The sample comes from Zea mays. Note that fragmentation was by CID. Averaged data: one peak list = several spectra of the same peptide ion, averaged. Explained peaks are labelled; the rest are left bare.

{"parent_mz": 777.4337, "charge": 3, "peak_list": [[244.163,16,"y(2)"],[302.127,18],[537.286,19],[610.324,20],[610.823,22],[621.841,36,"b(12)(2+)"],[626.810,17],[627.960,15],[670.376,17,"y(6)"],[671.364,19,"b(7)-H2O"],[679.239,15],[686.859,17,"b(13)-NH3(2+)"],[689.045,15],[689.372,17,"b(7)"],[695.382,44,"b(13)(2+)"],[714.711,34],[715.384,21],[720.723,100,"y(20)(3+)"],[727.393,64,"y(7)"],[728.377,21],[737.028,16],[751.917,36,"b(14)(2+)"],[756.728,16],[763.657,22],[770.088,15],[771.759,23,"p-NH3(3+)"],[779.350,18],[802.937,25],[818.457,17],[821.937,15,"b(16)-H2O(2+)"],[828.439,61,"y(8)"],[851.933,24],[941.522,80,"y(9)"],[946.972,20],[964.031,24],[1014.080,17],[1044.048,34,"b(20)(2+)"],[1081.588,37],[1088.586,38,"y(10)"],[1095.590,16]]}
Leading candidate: GLPHGNLKPTNIFLTGPDLTPK - 90%
Mods: none
Molecular formula: C107H172N28O30
Theoretical neutral mass: 2329.2794 Da
Intensity explained: 56%
Backbone bonds with an ion: 8 of 21
Order not shown by the fragments: G1-L2, P3-L7, K8-I12, P17-T20, P21-K22